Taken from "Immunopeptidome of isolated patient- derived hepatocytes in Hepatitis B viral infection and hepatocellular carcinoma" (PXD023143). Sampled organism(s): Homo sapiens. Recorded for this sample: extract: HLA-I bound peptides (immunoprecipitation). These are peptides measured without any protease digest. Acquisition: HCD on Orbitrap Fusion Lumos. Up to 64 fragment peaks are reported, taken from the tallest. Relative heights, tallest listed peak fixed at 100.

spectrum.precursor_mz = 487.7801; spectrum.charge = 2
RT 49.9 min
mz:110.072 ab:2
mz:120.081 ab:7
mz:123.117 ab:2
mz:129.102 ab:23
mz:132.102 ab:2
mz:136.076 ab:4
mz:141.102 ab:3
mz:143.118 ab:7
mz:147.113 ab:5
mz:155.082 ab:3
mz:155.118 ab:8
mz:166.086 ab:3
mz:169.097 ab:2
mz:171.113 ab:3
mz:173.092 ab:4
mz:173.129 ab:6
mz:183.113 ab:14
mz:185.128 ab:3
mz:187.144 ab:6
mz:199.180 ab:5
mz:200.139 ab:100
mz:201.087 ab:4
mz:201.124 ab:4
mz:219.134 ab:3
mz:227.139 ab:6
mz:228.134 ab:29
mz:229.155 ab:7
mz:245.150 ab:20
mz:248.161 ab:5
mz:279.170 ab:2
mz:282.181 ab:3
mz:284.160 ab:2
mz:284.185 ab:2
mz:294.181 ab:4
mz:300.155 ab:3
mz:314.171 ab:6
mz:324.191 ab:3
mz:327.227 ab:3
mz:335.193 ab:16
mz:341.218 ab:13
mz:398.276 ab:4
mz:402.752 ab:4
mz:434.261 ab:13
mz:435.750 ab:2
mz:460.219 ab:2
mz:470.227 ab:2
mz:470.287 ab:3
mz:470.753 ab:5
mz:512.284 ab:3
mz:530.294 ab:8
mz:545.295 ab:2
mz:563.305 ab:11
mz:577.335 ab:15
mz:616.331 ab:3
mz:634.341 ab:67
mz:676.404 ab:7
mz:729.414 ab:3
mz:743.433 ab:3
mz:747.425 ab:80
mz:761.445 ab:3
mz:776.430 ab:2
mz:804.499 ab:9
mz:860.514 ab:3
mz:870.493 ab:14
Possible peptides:
* NLIAEVSTK (high)
Mods: none
Elemental formula: C42H75N11O15
Matched intensity: 64%
Cleavages seen: 8 of 8
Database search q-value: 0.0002
Residues the ladder does not order: none
Fragment matches:
mz:110.072 ab:2 n/a
mz:120.081 ab:7 n/a
mz:123.117 ab:2 n/a
mz:129.102 ab:23 y1-H2O+
mz:132.102 ab:2 n/a
mz:136.076 ab:4 n/a
mz:141.102 ab:3 n/a
mz:143.118 ab:7 n/a
mz:147.113 ab:5 y1+
mz:155.082 ab:3 n/a
mz:155.118 ab:8 n/a
mz:166.086 ab:3 n/a
mz:169.097 ab:2 n/a
mz:171.113 ab:3 n/a
mz:173.092 ab:4 AE-CO internal
mz:173.129 ab:6 n/a
mz:183.113 ab:14 n/a
mz:185.128 ab:3 IA internal
mz:187.144 ab:6 n/a
mz:199.180 ab:5 n/a
mz:200.139 ab:100 a2+
mz:201.087 ab:4 AE internal
mz:201.124 ab:4 n/a
mz:219.134 ab:3 n/a
mz:227.139 ab:6 n/a
mz:228.134 ab:29 b2+
mz:229.155 ab:7 n/a
mz:245.150 ab:20 n/a
mz:248.161 ab:5 y2+
mz:279.170 ab:2 n/a
mz:282.181 ab:3 n/a
mz:284.160 ab:2 n/a
mz:284.185 ab:2 n/a
mz:294.181 ab:4 n/a
mz:300.155 ab:3 AEV internal
mz:314.171 ab:6 IAE internal
mz:324.191 ab:3 b3-NH3+
mz:327.227 ab:3 n/a
mz:335.193 ab:16 y3+
mz:341.218 ab:13 b3+
mz:398.276 ab:4 n/a
mz:402.752 ab:4 n/a
mz:434.261 ab:13 y4+
mz:435.750 ab:2 n/a
mz:460.219 ab:2 n/a
mz:470.227 ab:2 n/a
mz:470.287 ab:3 n/a
mz:470.753 ab:5 n/a
mz:512.284 ab:3 n/a
mz:530.294 ab:8 n/a
mz:545.295 ab:2 y5-H2O+
mz:563.305 ab:11 y5+
mz:577.335 ab:15 n/a
mz:616.331 ab:3 y6-H2O+
mz:634.341 ab:67 y6+
mz:676.404 ab:7 n/a
mz:729.414 ab:3 y7-H2O+
mz:743.433 ab:3 n/a
mz:747.425 ab:80 y7+
mz:761.445 ab:3 n/a
mz:776.430 ab:2 n/a
mz:804.499 ab:9 n/a
mz:860.514 ab:3 y8+
mz:870.493 ab:14 n/a